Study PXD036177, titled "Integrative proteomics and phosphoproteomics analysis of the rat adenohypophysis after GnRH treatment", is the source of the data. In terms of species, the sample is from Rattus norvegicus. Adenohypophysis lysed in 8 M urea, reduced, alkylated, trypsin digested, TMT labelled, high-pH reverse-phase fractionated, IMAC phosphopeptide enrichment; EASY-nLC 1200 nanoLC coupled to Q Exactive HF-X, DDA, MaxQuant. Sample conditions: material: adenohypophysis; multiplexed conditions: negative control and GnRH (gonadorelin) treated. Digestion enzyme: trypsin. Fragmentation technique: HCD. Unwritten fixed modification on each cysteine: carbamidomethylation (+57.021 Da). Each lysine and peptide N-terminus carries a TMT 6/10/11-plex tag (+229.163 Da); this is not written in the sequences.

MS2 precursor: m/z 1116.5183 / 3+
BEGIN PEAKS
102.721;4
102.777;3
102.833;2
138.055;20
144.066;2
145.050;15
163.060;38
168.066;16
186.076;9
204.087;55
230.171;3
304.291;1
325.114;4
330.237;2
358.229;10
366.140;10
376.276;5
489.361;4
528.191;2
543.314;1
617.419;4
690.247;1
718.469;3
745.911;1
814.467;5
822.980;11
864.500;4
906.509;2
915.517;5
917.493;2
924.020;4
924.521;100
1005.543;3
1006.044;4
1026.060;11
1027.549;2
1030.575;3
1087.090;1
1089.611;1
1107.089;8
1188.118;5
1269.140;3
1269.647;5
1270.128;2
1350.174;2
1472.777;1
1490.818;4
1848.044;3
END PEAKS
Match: QPNMN[Glycan:HexNAc2Hex8]LTQLK
ID confidence: probable
Other contenders: none in contention
Modifications: an N-glycan of composition HexNAc2Hex8 on N5
Theoretical neutral mass: 3346.5248 Da
Precursor mass error: +2.5 ppm
Bonds covered: 5 of 9
Protein: Serum paraoxonase/arylesterase 2 (Pon2, Q6AXM8)
Neutral mass: 3346.533 Da
Residues whose order the peaks leave open: P2-L6
Fragment assignments: HexNAc fragment 138.055, HexNAc fragment 144.066, HexNAc-2H2O 168.066, HexNAc-H2O 186.076, HexNAc 204.087, whole tag 230.171, a1 330.237, b1 358.229, HexHexNAc 366.140, y1 376.276, y2 489.361, Hex2HexNAc 528.191, y3 617.419, y4 718.469, Y0²⁺ 822.980, Y1²⁺ 924.521, Y2²⁺ 1026.060, Y3²⁺ 1107.089, Y4²⁺ 1188.118, Y5²⁺ 1269.140, Y5²⁺ 13C 1269.647, Y1 1848.044